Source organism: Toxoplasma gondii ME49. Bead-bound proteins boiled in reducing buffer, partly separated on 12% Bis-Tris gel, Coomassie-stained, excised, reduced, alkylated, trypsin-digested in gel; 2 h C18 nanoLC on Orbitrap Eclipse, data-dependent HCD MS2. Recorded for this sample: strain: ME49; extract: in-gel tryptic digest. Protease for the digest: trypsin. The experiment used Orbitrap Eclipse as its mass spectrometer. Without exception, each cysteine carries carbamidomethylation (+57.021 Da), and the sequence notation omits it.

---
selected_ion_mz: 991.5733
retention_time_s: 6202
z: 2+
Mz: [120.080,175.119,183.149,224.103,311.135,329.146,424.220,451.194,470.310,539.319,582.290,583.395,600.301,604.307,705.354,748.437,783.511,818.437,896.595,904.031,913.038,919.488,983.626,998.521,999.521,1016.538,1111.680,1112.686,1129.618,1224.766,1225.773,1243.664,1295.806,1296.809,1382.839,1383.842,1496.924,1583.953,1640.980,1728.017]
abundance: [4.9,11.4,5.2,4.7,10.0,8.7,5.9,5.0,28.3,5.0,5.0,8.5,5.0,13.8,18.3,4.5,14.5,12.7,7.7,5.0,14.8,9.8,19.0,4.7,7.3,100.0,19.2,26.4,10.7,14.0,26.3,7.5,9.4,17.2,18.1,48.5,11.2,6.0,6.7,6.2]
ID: SAPSGSISALQSISLLPVVR, almost certain
Mods: none
Theoretical neutral mass: 1981.1208 Da
Protein: Uncharacterized protein (TGME49_214980, S8G4C8)
Residues: 920-939
Precursor neutral mass: 1981.132 Da
Assignments:
175.119: y1
329.146: internal-PSGS
470.310: y4
582.290: b7-H2O
583.395: y5
600.301: b7
783.511: y7
896.595: y8
904.031: y18-NH3^2
983.626: y9
999.521: b11
1111.680: y10
1112.686: y10 isotope
1224.766: y11
1295.806: y12
1382.839: y13